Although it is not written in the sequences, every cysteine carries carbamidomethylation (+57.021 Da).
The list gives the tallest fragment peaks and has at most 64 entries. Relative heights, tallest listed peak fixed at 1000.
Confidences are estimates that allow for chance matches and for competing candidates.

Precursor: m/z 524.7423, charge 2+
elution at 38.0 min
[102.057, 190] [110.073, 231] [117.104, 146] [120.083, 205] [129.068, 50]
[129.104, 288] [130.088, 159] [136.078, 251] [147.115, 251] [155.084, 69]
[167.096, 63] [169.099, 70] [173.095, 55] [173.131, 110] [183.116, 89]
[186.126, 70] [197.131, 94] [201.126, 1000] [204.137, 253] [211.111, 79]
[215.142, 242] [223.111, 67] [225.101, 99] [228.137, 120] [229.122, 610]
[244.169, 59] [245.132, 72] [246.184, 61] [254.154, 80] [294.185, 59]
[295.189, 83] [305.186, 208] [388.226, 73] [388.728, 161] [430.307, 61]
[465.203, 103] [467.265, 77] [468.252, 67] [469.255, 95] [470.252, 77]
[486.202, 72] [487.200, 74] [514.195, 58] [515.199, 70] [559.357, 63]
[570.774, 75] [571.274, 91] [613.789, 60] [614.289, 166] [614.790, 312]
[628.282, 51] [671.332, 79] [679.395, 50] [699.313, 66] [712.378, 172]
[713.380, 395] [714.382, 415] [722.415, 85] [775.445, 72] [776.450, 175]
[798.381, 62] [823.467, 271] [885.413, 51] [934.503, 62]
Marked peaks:
m/z 147.115: y1
m/z 699.313: y5
m/z 798.381: y6
m/z 885.413: y7
m/z 130.088: y1-NH3
m/z 223.111: a2
m/z 136.078: immonium Y
ID: YSVYEMEK [very likely]
Formula: C47H69N9O16S
Theoretical neutral mass: 1047.4583 Da
Share of listed intensity explained: 10%
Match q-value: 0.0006
Organism: Brochothrix thermosphacta
Precursor neutral mass: 1047.470 Da
Residues the ladder does not order: Y4-E7

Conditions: Enzyme used for proteolysis: trypsin. Acquisition: HCD on Q Exactive HF-X.